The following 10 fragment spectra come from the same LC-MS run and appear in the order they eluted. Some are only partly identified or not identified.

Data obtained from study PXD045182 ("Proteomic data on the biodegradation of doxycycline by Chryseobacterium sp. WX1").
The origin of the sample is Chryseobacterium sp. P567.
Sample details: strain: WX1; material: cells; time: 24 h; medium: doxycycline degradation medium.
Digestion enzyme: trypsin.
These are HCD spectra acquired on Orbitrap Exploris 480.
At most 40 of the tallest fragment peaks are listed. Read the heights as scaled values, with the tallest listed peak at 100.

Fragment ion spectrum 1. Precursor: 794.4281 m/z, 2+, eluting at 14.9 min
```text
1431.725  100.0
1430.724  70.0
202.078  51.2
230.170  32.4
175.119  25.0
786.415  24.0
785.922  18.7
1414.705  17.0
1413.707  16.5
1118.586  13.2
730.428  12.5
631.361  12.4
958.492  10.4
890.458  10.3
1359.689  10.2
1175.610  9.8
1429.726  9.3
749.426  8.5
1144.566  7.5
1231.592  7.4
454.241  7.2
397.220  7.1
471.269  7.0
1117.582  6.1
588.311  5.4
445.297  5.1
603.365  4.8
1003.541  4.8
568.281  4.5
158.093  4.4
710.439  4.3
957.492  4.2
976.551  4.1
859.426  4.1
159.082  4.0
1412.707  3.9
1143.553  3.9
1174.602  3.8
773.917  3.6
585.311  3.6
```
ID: [TMT6plex]-KSGEVC[Carbamidomethyl]LNGPAAR
Estimated confidence: tentative, 60%
Also possible: K[TMT6plex]SGEVC[Carbamidomethyl]LNGPAAR [speculative, 35%]
Too few site-determining ions to place the modification firmly.
Observed mass: 1586.842 Da
Peak labels (best match):
```text
1431.725  100.0 = n/a
1430.724  70.0 = n/a
202.078  51.2 = n/a
230.170  32.4 = cleaved tag
175.119  25.0 = y1
786.415  24.0 = n/a
785.922  18.7 = n/a
1414.705  17.0 = n/a
1413.707  16.5 = n/a
1118.586  13.2 = n/a
730.428  12.5 = b5
631.361  12.4 = b4
958.492  10.4 = n/a
890.458  10.3 = b6
1359.689  10.2 = n/a
1175.610  9.8 = n/a
1429.726  9.3 = n/a
749.426  8.5 = n/a
1144.566  7.5 = n/a
1231.592  7.4 = n/a
454.241  7.2 = y5-17
397.220  7.1 = y4-17
471.269  7.0 = y5
1117.582  6.1 = b8
588.311  5.4 = n/a
445.297  5.1 = b2
603.365  4.8 = a4
1003.541  4.8 = b7
568.281  4.5 = y6-17
158.093  4.4 = y1-17
710.439  4.3 = n/a
957.492  4.2 = y9
976.551  4.1 = n/a
859.426  4.1 = n/a
159.082  4.0 = n/a
1412.707  3.9 = n/a
1143.553  3.9 = y11
1174.602  3.8 = b9
773.917  3.6 = n/a
585.311  3.6 = y6
```

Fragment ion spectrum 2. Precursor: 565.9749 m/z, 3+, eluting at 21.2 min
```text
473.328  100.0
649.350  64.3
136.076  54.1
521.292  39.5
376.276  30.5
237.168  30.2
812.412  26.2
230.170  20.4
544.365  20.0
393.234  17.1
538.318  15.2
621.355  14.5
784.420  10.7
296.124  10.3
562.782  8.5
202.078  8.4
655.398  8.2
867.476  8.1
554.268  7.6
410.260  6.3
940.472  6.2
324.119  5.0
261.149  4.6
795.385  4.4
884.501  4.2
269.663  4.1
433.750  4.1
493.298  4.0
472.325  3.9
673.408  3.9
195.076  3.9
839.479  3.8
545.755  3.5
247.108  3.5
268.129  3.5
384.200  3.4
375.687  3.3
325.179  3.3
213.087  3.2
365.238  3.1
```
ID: [TMT6plex]-YQQYQT[Dehydrated]EAPK[TMT6plex]
Estimated confidence: good, 85%
Observed mass: 1694.903 Da; Stretches of unproven order: none
Peak labels:
```text
473.328  100.0 = y2
649.350  64.3 = b3
136.076  54.1 = imm Y
521.292  39.5 = b2
376.276  30.5 = y1
237.168  30.2 = y2(2+)
812.412  26.2 = b4
230.170  20.4 = cleaved tag
544.365  20.0 = y3
393.234  17.1 = b1
538.318  15.2 = n/a
621.355  14.5 = a3
784.420  10.7 = a4
296.124  10.3 = n/a
562.782  8.5 = n/a
202.078  8.4 = n/a
655.398  8.2 = y4-18
867.476  8.1 = y6-17
554.268  7.6 = n/a
410.260  6.3 = n/a
940.472  6.2 = b5
324.119  5.0 = n/a
261.149  4.6 = n/a
795.385  4.4 = b4-17
884.501  4.2 = y6
269.663  4.1 = n/a
433.750  4.1 = y6-18(2+)
493.298  4.0 = a2
472.325  3.9 = n/a
673.408  3.9 = y4
195.076  3.9 = internal T[Dehydrated]E-18
839.479  3.8 = n/a
545.755  3.5 = n/a
247.108  3.5 = n/a
268.129  3.5 = n/a
384.200  3.4 = n/a
375.687  3.3 = n/a
325.179  3.3 = n/a
213.087  3.2 = internal T[Dehydrated]E
365.238  3.1 = a1
```

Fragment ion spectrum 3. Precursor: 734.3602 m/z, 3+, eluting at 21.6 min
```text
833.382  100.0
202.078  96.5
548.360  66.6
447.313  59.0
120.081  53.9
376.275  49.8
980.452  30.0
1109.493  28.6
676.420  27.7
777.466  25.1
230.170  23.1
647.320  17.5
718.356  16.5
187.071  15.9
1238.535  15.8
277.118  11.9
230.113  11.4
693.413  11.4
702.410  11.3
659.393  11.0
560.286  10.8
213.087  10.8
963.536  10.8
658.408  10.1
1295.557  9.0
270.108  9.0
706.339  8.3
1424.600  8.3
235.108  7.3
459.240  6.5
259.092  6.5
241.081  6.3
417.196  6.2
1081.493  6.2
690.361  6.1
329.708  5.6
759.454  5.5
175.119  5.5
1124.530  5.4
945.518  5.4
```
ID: [TMT6plex]-N[Deamidated]NTSADFEEGETQTAK[TMT6plex]
Estimated confidence: tentative, 50%
Also possible: [TMT6plex]-NN[Deamidated]TSADFEEGETQTAK[TMT6plex] [tentative, 50%]
Too few site-determining ions to place the modification firmly.
Observed mass: 2200.059 Da
Peak labels (best match):
```text
833.382  100.0 = b6
202.078  96.5 = n/a
548.360  66.6 = y3
447.313  59.0 = y2
120.081  53.9 = imm F
376.275  49.8 = y1
980.452  30.0 = b7
1109.493  28.6 = b8
676.420  27.7 = y4
777.466  25.1 = y5
230.170  23.1 = cleaved tag
647.320  17.5 = b4
718.356  16.5 = b5
187.071  15.9 = internal AD
1238.535  15.8 = b9
277.118  11.9 = internal FE
230.113  11.4 = internal TQ
693.413  11.4 = n/a
702.410  11.3 = n/a
659.393  11.0 = y4-17
560.286  10.8 = b3
213.087  10.8 = n/a
963.536  10.8 = y7
658.408  10.1 = y4-18
1295.557  9.0 = b10
270.108  9.0 = n/a
706.339  8.3 = n/a
1424.600  8.3 = b11
235.108  7.3 = n/a
459.240  6.5 = b2
259.092  6.5 = internal EE
241.081  6.3 = internal EE-18
417.196  6.2 = n/a
1081.493  6.2 = a8
690.361  6.1 = a5
329.708  5.6 = y4-18(2+)
759.454  5.5 = y5-18
175.119  5.5 = n/a
1124.530  5.4 = n/a
945.518  5.4 = y7-18
```

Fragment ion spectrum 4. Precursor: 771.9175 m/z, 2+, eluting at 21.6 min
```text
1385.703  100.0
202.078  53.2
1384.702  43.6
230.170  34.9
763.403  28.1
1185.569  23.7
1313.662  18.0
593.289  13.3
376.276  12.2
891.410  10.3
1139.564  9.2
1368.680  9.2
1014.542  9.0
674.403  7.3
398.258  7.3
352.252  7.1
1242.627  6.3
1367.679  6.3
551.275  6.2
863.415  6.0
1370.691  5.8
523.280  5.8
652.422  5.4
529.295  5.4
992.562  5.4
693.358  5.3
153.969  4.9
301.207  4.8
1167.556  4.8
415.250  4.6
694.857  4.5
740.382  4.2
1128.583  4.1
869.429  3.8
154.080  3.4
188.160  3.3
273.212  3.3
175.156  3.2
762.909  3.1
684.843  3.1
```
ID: [TMT6plex]-ANNPNEIYK[TMT6plex] with a sodium ion in place of a proton (+21.982 Da) (unlocalised)
Estimated confidence: good, 90%
Observed mass: 1541.820 Da
Peak labels:
```text
1385.703  100.0 = n/a
202.078  53.2 = n/a
1384.702  43.6 = n/a
230.170  34.9 = cleaved tag
763.403  28.1 = parent-17(2+)
1185.569  23.7 = n/a
1313.662  18.0 = n/a
593.289  13.3 = n/a
376.276  12.2 = y1
891.410  10.3 = b6
1139.564  9.2 = a8
1368.680  9.2 = n/a
1014.542  9.0 = y6
674.403  7.3 = n/a
398.258  7.3 = n/a
352.252  7.1 = n/a
1242.627  6.3 = y8
1367.679  6.3 = n/a
551.275  6.2 = n/a
863.415  6.0 = a6
1370.691  5.8 = n/a
523.280  5.8 = n/a
652.422  5.4 = y3
529.295  5.4 = b3
992.562  5.4 = n/a
693.358  5.3 = n/a
153.969  4.9 = n/a
301.207  4.8 = b1
1167.556  4.8 = b8
415.250  4.6 = b2
694.857  4.5 = n/a
740.382  4.2 = b5
1128.583  4.1 = y7
869.429  3.8 = n/a
154.080  3.4 = n/a
188.160  3.3 = n/a
273.212  3.3 = a1
175.156  3.2 = n/a
762.909  3.1 = parent-18(2+)
684.843  3.1 = n/a
```

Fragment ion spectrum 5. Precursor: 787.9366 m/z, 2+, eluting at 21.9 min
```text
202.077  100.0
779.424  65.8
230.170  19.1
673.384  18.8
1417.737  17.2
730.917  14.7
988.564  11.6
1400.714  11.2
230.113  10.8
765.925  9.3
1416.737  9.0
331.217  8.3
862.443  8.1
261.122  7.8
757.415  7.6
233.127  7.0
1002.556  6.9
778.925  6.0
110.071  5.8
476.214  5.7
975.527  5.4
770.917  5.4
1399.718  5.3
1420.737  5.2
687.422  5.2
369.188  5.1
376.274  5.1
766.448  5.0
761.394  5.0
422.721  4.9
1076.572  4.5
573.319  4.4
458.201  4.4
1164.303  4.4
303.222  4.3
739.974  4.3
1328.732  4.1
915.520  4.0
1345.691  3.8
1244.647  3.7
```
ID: [TMT6plex]-TNQSTTITLRPN
Estimated confidence: firm, 99%
Observed mass: 1573.859 Da; Cleavage: one end was not made by the enzyme; Stretches of unproven order: N2-Q3, L9-R10, P11-N12
Peak labels:
```text
202.077  100.0 = n/a
779.424  65.8 = parent-17(2+)
230.170  19.1 = cleaved tag
673.384  18.8 = b10(2+)
1417.737  17.2 = n/a
730.917  14.7 = n/a
988.564  11.6 = n/a
1400.714  11.2 = n/a
230.113  10.8 = y2
765.925  9.3 = n/a
1416.737  9.0 = n/a
331.217  8.3 = b1
862.443  8.1 = b6
261.122  7.8 = n/a
757.415  7.6 = n/a
233.127  7.0 = n/a
1002.556  6.9 = y9
778.925  6.0 = parent-18(2+)
110.071  5.8 = n/a
476.214  5.7 = n/a
975.527  5.4 = b7
770.917  5.4 = n/a
1399.718  5.3 = n/a
1420.737  5.2 = n/a
687.422  5.2 = n/a
369.188  5.1 = y3-17
376.274  5.1 = n/a
766.448  5.0 = n/a
761.394  5.0 = b5
422.721  4.9 = n/a
1076.572  4.5 = b8
573.319  4.4 = b3
458.201  4.4 = n/a
1164.303  4.4 = n/a
303.222  4.3 = a1
739.974  4.3 = n/a
1328.732  4.1 = b10-17
915.520  4.0 = y8
1345.691  3.8 = n/a
1244.647  3.7 = y11
```

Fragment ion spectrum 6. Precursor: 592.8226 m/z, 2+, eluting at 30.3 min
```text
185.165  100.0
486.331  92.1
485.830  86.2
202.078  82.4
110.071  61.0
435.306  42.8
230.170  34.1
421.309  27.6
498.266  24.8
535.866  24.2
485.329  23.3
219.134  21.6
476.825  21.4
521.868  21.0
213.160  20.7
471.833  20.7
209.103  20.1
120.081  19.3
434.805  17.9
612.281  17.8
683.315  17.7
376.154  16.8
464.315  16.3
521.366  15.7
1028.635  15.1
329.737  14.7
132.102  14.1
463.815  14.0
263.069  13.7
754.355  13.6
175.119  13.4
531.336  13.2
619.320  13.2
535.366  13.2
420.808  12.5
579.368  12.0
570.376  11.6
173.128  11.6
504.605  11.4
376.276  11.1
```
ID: LVDM[Oxidation]LVHAASL
Estimated confidence: tentative, 40%
Observed mass: 1183.631 Da
Peak labels:
```text
185.165  100.0 = a2
486.331  92.1 = n/a
485.830  86.2 = n/a
202.078  82.4 = n/a
110.071  61.0 = imm H
435.306  42.8 = n/a
230.170  34.1 = n/a
421.309  27.6 = n/a
498.266  24.8 = y5
535.866  24.2 = n/a
485.329  23.3 = n/a
219.134  21.6 = y2
476.825  21.4 = n/a
521.868  21.0 = n/a
213.160  20.7 = b2
471.833  20.7 = n/a
209.103  20.1 = n/a
120.081  19.3 = n/a
434.805  17.9 = n/a
612.281  17.8 = n/a
683.315  17.7 = n/a
376.154  16.8 = internal DM[Oxidation]L
464.315  16.3 = n/a
521.366  15.7 = n/a
1028.635  15.1 = n/a
329.737  14.7 = n/a
132.102  14.1 = y1
463.815  14.0 = n/a
263.069  13.7 = n/a
754.355  13.6 = n/a
175.119  13.4 = n/a
531.336  13.2 = n/a
619.320  13.2 = n/a
535.366  13.2 = n/a
420.808  12.5 = n/a
579.368  12.0 = n/a
570.376  11.6 = n/a
173.128  11.6 = n/a
504.605  11.4 = n/a
376.276  11.1 = n/a
```

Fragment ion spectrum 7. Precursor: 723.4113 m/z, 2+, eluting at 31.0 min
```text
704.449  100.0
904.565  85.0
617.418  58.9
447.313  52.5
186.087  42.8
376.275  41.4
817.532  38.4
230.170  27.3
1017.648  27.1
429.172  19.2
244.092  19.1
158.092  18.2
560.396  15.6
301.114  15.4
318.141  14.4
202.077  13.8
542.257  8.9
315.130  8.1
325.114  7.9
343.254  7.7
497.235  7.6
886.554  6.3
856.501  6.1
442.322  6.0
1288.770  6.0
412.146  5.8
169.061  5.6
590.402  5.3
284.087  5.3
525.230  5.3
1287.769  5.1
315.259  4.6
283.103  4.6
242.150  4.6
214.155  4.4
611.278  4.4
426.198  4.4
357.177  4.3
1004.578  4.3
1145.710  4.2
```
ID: NADQLSLSGLAK[TMT6plex]
Estimated confidence: firm, 99%
Observed mass: 1444.808 Da; Stretches of unproven order: N1-A2
Peak labels:
```text
704.449  100.0 = y5
904.565  85.0 = y7
617.418  58.9 = y4
447.313  52.5 = y2
186.087  42.8 = b2
376.275  41.4 = y1
817.532  38.4 = y6
230.170  27.3 = cleaved tag
1017.648  27.1 = y8
429.172  19.2 = b4
244.092  19.1 = internal DQ
158.092  18.2 = a2
560.396  15.6 = y3
301.114  15.4 = b3
318.141  14.4 = n/a
202.077  13.8 = n/a
542.257  8.9 = b5
315.130  8.1 = internal ADQ
325.114  7.9 = n/a
343.254  7.7 = n/a
497.235  7.6 = n/a
886.554  6.3 = y7-18
856.501  6.1 = n/a
442.322  6.0 = n/a
1288.770  6.0 = n/a
412.146  5.8 = b4-17
169.061  5.6 = b2-17
590.402  5.3 = n/a
284.087  5.3 = b3-17
525.230  5.3 = b5-17
1287.769  5.1 = n/a
315.259  4.6 = n/a
283.103  4.6 = b3-18
242.150  4.6 = internal QL
214.155  4.4 = internal QL-28
611.278  4.4 = b6-18
426.198  4.4 = n/a
357.177  4.3 = internal DQL
1004.578  4.3 = n/a
1145.710  4.2 = y9
```

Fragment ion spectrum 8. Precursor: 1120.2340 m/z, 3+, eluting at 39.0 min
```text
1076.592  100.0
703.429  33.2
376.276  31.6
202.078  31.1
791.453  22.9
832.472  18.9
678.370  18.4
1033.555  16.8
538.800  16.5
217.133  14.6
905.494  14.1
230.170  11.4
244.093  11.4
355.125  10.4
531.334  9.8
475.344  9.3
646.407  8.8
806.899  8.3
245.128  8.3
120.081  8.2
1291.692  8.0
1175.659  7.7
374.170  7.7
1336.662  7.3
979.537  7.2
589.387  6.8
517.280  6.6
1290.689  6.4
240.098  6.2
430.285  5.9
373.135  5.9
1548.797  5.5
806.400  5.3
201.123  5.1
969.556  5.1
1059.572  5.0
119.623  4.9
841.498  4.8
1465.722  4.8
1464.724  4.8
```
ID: [TMT6plex]-SLTM[Oxidation]INQSTDQFSLEQDVPFEGGNVK[TMT6plex]
Estimated confidence: firm, 99%
Observed mass: 3357.680 Da; Cleavage: one end was not made by the enzyme; Stretches of unproven order: S1-L2, S8-D10, F12-Q16
Peak labels:
```text
1076.592  100.0 = y8
703.429  33.2 = y5
376.276  31.6 = y1
202.078  31.1 = n/a
791.453  22.9 = b5
832.472  18.9 = y6
678.370  18.4 = b4
1033.555  16.8 = b7
538.800  16.5 = y8(2+)
217.133  14.6 = internal PF-28
905.494  14.1 = b6
230.170  11.4 = cleaved tag
244.093  11.4 = internal DQ
355.125  10.4 = internal EQD-18
531.334  9.8 = b3
475.344  9.3 = y2
646.407  8.8 = y4
806.899  8.3 = n/a
245.128  8.3 = internal PF
120.081  8.2 = imm F
1291.692  8.0 = y10+i
1175.659  7.7 = y9
374.170  7.7 = internal PFE
1336.662  7.3 = b10
979.537  7.2 = y7
589.387  6.8 = y3
517.280  6.6 = n/a
1290.689  6.4 = y10
240.098  6.2 = n/a
430.285  5.9 = b2
373.135  5.9 = internal EQD
1548.797  5.5 = n/a
806.400  5.3 = n/a
201.123  5.1 = internal SL
969.556  5.1 = b7-64
1059.572  5.0 = y8-17
119.623  4.9 = n/a
841.498  4.8 = b6-64
1465.722  4.8 = b11+i
1464.724  4.8 = b11
```

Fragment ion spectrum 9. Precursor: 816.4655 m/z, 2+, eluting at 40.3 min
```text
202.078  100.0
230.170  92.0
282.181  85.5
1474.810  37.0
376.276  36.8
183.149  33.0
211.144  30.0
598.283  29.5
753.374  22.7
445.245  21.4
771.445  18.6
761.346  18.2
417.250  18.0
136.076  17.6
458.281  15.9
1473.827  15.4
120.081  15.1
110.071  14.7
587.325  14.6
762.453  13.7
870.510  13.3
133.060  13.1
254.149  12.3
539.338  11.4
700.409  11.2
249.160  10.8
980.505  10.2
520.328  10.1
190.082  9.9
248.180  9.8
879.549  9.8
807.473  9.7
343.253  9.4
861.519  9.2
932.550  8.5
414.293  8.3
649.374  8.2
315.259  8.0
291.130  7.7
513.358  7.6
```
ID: [TMT6plex]-GFGFDVGAIYK[TMT6plex]
Estimated confidence: fair, 65%
Observed mass: 1630.916 Da
Peak labels:
```text
202.078  100.0 = n/a
230.170  92.0 = cleaved tag
282.181  85.5 = n/a
1474.810  37.0 = n/a
376.276  36.8 = y1
183.149  33.0 = n/a
211.144  30.0 = n/a
598.283  29.5 = n/a
753.374  22.7 = b5
445.245  21.4 = n/a
771.445  18.6 = n/a
761.346  18.2 = n/a
417.250  18.0 = n/a
136.076  17.6 = imm Y
458.281  15.9 = n/a
1473.827  15.4 = n/a
120.081  15.1 = imm F
110.071  14.7 = n/a
587.325  14.6 = n/a
762.453  13.7 = n/a
870.510  13.3 = n/a
133.060  13.1 = n/a
254.149  12.3 = n/a
539.338  11.4 = y2
700.409  11.2 = n/a
249.160  10.8 = n/a
980.505  10.2 = b8
520.328  10.1 = n/a
190.082  9.9 = n/a
248.180  9.8 = n/a
879.549  9.8 = y6
807.473  9.7 = n/a
343.253  9.4 = n/a
861.519  9.2 = n/a
932.550  8.5 = n/a
414.293  8.3 = n/a
649.374  8.2 = n/a
315.259  8.0 = n/a
291.130  7.7 = n/a
513.358  7.6 = n/a
```

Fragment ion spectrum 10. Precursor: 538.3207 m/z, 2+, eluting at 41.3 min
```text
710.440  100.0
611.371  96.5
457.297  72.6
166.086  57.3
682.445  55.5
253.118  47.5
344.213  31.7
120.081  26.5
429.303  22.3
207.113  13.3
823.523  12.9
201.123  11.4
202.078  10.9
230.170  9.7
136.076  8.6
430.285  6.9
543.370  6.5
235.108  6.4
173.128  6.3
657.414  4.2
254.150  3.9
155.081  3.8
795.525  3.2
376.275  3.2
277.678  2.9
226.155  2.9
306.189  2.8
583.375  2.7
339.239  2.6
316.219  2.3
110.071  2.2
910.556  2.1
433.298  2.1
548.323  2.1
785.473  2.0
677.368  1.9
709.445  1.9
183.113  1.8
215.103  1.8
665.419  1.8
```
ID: [TMT6plex]-NIPGVISF
Estimated confidence: firm, 99%
Observed mass: 1074.627 Da; Cleavage: one end was not made by the enzyme; Stretches of unproven order: P3-G4
Peak labels:
```text
710.440  100.0 = b5
611.371  96.5 = b4
457.297  72.6 = b2
166.086  57.3 = y1
682.445  55.5 = a5
253.118  47.5 = y2
344.213  31.7 = b1
120.081  26.5 = imm F
429.303  22.3 = a2
207.113  13.3 = n/a
823.523  12.9 = b6
201.123  11.4 = internal IS
202.078  10.9 = n/a
230.170  9.7 = cleaved tag
136.076  8.6 = n/a
430.285  6.9 = n/a
543.370  6.5 = n/a
235.108  6.4 = y2-18
173.128  6.3 = internal IS-28
657.414  4.2 = n/a
254.150  3.9 = internal PGV
155.081  3.8 = internal PG
795.525  3.2 = a6
376.275  3.2 = n/a
277.678  2.9 = n/a
226.155  2.9 = n/a
306.189  2.8 = n/a
583.375  2.7 = a4
339.239  2.6 = n/a
316.219  2.3 = a1
110.071  2.2 = n/a
910.556  2.1 = b7
433.298  2.1 = n/a
548.323  2.1 = n/a
785.473  2.0 = n/a
677.368  1.9 = n/a
709.445  1.9 = n/a
183.113  1.8 = internal IS-18
215.103  1.8 = n/a
665.419  1.8 = n/a
```